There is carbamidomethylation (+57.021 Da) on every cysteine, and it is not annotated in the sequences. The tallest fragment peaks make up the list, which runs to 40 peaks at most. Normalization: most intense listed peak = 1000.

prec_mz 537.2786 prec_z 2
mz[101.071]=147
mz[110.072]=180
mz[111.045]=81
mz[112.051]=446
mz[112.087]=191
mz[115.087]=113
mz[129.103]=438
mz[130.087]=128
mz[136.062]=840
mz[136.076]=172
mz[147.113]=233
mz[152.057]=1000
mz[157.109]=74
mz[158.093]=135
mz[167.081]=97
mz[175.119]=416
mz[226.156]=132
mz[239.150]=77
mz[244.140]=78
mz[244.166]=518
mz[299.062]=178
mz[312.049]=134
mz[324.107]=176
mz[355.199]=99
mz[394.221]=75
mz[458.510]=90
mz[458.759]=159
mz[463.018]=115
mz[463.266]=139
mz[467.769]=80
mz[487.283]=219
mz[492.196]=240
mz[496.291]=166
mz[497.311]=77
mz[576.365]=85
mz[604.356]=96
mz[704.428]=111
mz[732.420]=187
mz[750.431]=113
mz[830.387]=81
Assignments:
- y(1), 147.113
- y(2), 244.166
- b(2), 324.107
- b(4), 492.196
- b(7), 830.387
- y(1)-H2O, 129.103
- y(1)-NH3, 130.087
- y(2)-H2O, 226.156
- y(3)-NH3, 355.199
- b(4)-H3PO4, 394.221
- b(6)-H3PO4, 604.356
- b(7)-H3PO4, 732.420
- imm Q, 101.071
- imm R-NH3, 112.087
Peptide matches:
#1 RS[Phospho]PAPIQPK, 0.99
Modified residues: phosphorylation on S2
Chemical formula: C44H77N14O15P
Calculated monoisotopic mass: 1072.5430 Da
Bonds covered: 4 of 8
Measured neutral mass: 1072.543 Da

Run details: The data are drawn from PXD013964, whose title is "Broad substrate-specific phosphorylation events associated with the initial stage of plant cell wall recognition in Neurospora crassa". Species sampled: Neurospora crassa. Which instrument? Q Exactive.